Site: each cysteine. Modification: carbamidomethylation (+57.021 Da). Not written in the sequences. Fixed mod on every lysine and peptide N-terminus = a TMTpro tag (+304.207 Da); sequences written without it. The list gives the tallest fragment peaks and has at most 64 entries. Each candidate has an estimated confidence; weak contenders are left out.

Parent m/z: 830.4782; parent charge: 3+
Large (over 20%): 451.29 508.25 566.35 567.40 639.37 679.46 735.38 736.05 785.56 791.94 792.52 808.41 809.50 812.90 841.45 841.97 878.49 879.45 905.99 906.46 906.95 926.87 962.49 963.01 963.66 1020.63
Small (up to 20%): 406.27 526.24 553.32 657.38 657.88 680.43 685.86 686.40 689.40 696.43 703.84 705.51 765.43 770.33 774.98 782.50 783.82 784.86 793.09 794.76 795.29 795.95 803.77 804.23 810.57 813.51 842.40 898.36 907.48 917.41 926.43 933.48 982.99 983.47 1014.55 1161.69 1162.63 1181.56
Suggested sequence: TM(ox)PDLPPQIGVLVELDK (0.99)
Theoretical neutral mass: 2488.4108 Da | Error: +0.8 ppm | Explained intensity: 45% | Bonds covered: 12 of 16 | Protein match: Elongation factor Ts (tsf, A0A291QGI1) | Organism: Streptomyces formicae | Measured neutral mass: 2488.413 Da | Order not fixed by the main ion series: P3-D4, P6-I9
Marked peaks: y2 = 566.35 | b15(2+) = 963.01 | b5 = 878.49 | b14(2+) = 906.46 | b13(2+) = 841.97 | b11(2+) = 735.38 | y3 = 679.46 | y4 = 808.41 | y2 M+1 = 567.40 | y1 = 451.29 | b5 M+1 = 879.45 | b12(2+) = 791.94 | y6 = 1020.63 | b10(2+) = 685.86 | b9(2+) = 657.38 | y3 M+1 = 680.43 | b1 = 406.27 | b2 = 553.32 | b4 = 765.43

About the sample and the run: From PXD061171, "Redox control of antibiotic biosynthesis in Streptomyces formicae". The biological source of the sample is Streptomyces formicae. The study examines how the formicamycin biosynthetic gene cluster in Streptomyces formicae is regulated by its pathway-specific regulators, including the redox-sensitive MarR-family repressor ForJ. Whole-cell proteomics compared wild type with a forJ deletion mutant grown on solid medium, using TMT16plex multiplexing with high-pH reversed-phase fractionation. Conditions of this sample: material: whole-cell biomass; medium: SFM agar; time: 5 days growth. The protease here was trypsin. Instrument used: Orbitrap Eclipse. Fragmentation used: CID. MS2 resolution: low (0.5 m/z tolerance).